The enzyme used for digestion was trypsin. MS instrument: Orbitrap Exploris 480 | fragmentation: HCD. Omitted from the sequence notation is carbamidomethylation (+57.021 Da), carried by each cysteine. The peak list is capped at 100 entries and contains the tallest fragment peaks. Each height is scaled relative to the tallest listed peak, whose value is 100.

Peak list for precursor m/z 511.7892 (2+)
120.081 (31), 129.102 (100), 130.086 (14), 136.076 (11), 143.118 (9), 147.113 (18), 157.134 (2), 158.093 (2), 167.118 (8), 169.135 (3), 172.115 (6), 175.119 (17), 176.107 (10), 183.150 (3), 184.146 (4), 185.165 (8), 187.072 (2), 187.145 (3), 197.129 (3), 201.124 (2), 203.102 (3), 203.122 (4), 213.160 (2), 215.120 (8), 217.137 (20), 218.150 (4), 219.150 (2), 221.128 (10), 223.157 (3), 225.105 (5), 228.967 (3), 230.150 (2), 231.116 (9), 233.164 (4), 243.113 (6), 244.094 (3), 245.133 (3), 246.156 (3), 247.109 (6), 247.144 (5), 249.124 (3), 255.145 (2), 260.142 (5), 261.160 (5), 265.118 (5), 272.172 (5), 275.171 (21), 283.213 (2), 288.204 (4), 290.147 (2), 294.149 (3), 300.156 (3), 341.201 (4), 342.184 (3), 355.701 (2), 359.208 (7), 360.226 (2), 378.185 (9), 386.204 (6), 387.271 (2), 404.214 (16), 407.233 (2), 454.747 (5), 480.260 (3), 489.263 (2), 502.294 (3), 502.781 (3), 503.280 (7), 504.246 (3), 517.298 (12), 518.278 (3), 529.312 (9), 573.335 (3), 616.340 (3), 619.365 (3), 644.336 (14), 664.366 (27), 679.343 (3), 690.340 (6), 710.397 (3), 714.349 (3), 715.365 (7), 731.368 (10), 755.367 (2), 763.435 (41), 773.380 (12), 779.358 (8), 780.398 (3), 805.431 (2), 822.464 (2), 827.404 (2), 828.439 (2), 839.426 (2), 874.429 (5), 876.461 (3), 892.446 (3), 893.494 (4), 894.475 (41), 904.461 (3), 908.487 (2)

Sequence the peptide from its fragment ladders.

The precursor is at m/z 511.7892, its charge is 2+, and its neutral mass is 1021.564 Da.

y ladder as read from the C-terminus, with water plus a proton (19.018) as the base:
y1 147.113: +128.095 = K
y2 218.150: +71.037 = A
y3 275.171: +57.021 = G
y4 404.214: +129.043 = E
y5 517.298: +113.084 = L/I
y6 664.366: +147.068 = F
y7 763.435: +99.069 = V
y8 894.475: +131.040 = M
Step from the last y ion to MH+: 128.10 = K

b series, reading in from the N-terminus, initial value a proton (1.007):
b2 260.142: +259.135 = a gap that may be K + M (this step gives no order)
b3 359.208: +99.066 = V
b5 619.365: +260.157 = a gap that may be F + L/I (this step gives no order)
b(n) 805.431: +186.066 = a gap that may be W, or A + D, or E + G (this step gives no order)
b(n) 876.461: +71.030 = A
Mass difference, last b ion to MH+ minus H2O: 128.10 = K

The spectrum matches KMVFIEGAK, whose calculated mass is 1021.563 Da. Telling L from I takes more than these masses.

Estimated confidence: 99%
Peaks accounted for:
129.102 → y1-H2O
763.435 → y7
894.475 → y8
120.081 → imm(F)
664.366 → y6
275.171 → y3
147.113 → y1
404.214 → y4
130.086 → y1-NH3
517.298 → y5
378.185 → int MVF
359.208 → b3
503.280 → p-NH3²⁺
243.113 → b2-NH3
386.204 → y4-H2O
260.142 → b2
218.150 → y2
341.201 → b3-H2O
502.781 → p-H2O²⁺
876.461 → b8
342.184 → b3-NH3
300.156 → int IEG
619.365 → b5
245.133 → b4-NH3²⁺
201.124 → y2-NH3
805.431 → b7
360.226 → int VFI